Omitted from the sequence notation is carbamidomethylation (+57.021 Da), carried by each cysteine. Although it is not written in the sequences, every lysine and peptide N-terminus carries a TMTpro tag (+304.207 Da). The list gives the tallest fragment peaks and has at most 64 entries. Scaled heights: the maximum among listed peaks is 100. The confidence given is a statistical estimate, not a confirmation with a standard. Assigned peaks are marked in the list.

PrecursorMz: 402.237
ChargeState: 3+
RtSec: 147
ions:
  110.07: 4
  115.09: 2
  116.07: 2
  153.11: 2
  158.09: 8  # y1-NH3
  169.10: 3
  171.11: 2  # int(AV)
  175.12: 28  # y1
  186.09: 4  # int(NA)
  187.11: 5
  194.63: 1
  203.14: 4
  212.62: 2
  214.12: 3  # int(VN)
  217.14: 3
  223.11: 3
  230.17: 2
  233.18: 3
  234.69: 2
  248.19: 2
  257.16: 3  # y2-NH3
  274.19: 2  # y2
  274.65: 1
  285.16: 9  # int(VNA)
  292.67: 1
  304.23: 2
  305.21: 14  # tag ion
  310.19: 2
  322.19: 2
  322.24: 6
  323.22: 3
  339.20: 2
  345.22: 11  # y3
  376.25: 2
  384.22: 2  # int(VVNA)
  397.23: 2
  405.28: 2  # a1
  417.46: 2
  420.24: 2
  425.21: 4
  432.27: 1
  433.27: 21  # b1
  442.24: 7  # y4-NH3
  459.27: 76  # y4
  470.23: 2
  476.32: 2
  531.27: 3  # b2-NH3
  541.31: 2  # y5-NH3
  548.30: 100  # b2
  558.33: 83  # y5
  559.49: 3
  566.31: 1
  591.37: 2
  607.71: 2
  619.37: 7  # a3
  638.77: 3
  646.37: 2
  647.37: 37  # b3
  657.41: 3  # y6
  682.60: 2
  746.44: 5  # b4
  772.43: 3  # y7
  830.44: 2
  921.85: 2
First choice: QDVVNAVR (almost certain)
Mods: only the fixed ones
Elemental formula: C45[13C]7H90N14[15N]2O16
Intensity explained: 82%
Bonds covered: 7 of 7
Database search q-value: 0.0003
Protein: Collagen alpha-3(VI) chain (COL6A3, P12111)
Protein's organism: Homo sapiens
Order taken from the database: none

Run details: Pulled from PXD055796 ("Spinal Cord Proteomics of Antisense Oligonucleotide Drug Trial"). Sample from Homo sapiens. Sample conditions: run type: fraction series; material: spinal cord tissue; extract: high-pH reversed-phase peptide fraction; fraction: 62. The proteins were cleaved with trypsin. Fragmentation by HCD; spectra measured on Orbitrap Astral.